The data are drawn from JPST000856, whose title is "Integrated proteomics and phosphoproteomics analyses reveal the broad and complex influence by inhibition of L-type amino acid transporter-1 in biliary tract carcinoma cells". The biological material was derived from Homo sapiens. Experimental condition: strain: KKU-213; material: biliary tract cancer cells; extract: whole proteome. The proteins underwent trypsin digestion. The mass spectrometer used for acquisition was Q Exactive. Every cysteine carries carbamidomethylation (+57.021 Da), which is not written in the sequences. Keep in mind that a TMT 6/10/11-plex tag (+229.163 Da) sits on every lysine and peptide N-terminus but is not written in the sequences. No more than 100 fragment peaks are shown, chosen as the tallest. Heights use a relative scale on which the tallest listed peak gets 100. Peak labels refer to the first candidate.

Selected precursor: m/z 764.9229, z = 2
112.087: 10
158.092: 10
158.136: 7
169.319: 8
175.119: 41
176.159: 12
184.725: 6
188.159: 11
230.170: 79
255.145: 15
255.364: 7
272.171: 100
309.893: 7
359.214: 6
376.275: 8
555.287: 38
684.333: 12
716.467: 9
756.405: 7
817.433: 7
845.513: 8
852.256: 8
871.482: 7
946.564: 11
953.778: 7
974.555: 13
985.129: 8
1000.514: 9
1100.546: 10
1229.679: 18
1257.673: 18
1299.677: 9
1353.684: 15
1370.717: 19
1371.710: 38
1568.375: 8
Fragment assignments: 112.087 Imm-R-NH3; 158.092 y(1)-NH3; 175.119 y(1); 230.170 whole tag; 255.145 y(2)-NH3; 272.171 y(2); 359.214 b(1); 555.287 y(5); 684.333 y(6); 716.467 b(2); 756.405 prec-NH3++; 845.513 b(3); 946.564 a(4); 974.555 b(4); 1229.679 a(7); 1257.673 b(7)
Best hit: EKEEGPEPR (prob. 99%)
PTMs: only the fixed ones
Formula: C60[13C]8H111N15[15N]2O22
Theoretical neutral mass: 1527.8299 Da
Matched intensity: 65%
Source protein: Synaptotagmin-like protein 1 (SYTL1, Q8IYJ3)
Organism: Homo sapiens
Precursor neutral mass: 1527.831 Da
Stretches of unproven order: G5-E7